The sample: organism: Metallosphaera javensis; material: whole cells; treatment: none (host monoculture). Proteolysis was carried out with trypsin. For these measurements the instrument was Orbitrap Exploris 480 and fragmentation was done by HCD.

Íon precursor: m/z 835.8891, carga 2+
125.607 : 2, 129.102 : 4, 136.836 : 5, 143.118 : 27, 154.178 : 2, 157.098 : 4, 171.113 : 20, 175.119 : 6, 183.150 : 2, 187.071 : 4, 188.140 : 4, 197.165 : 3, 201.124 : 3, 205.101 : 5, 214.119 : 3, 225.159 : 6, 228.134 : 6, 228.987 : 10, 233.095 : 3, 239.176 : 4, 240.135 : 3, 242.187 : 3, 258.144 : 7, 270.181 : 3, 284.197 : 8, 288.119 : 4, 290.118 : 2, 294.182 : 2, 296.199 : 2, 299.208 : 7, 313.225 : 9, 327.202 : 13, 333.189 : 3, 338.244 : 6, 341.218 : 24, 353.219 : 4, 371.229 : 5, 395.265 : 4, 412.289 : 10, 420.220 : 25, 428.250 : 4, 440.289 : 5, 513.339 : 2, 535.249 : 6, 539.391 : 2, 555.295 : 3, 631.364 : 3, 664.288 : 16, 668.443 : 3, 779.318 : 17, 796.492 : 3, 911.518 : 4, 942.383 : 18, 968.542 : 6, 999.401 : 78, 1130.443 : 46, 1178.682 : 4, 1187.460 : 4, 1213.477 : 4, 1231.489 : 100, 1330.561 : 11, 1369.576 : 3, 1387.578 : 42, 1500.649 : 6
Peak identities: 129.102 [internal-GV-CO], 143.118 [a2], 157.098 [internal-GV], 171.113 [b2], 175.119 [y1], 201.124 [internal-VT], 205.101 [internal-TM-CO], 233.095 [internal-TM], 240.135 [internal-GVT-H2O], 258.144 [internal-GVT], 270.181 [internal-IGV], 284.197 [b3], 290.118 [internal-TMG], 313.225 [a4], 333.189 [y3], 341.218 [b4], 371.229 [internal-IGVT], 412.289 [a5], 420.220 [y4], 440.289 [b5], 535.249 [y5], 664.288 [y6], 779.318 [y7], 942.383 [y8], 999.401 [y9], 1130.443 [y10], 1213.477 [y11-H2O], 1231.489 [y11], 1330.561 [y12], 1369.576 [y13-H2O], 1387.578 [y13]
Best match: GIIGVTMGYDEDSASR
Confidence in the match: secure
Modified residues: none; Precursor error: +1.1 ppm; Bonds covered: 13 of 15; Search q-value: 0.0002